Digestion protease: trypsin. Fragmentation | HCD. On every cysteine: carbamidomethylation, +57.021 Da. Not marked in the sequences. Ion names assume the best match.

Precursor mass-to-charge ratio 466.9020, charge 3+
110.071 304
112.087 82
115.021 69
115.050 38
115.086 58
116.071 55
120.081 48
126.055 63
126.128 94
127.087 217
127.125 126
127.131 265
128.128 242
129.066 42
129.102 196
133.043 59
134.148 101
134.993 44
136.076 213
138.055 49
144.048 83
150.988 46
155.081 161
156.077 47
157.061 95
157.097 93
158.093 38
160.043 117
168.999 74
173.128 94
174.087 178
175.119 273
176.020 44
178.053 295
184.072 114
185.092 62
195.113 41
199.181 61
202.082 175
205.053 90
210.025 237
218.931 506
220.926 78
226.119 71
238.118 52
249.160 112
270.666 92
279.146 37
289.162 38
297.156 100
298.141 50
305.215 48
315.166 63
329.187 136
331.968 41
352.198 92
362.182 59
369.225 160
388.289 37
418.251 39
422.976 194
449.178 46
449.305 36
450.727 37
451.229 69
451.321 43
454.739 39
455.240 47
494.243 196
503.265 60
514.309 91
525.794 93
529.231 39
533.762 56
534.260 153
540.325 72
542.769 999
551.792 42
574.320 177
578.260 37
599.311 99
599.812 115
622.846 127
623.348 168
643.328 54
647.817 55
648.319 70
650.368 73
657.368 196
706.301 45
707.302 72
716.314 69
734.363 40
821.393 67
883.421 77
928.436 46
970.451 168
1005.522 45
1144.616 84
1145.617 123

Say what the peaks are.
112.09 R-NH3 immonium, 133.04 C(cam) immonium, 158.09 y1-NH3, 174.09 a2, 175.12 y1, 184.07 b2-H2O, 202.08 b2, 297.16 b3-H2O, 298.14 b3-NH3, 315.17 b3, 352.20 y3-NH3, 362.18 y9^3, 369.23 y3, 450.73 y7^2, 494.24 y8^2, 533.76 y9-H2O^2, 534.26 y9-NH3^2, 542.77 y9^2, 599.31 y10^2, 599.81 y10^2 13C, 716.31 int. PSSCQR, 883.42 y7-NH3, 970.45 y8-NH3

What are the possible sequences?
NSLPSSCQRPPR
Estimated probability: 0.99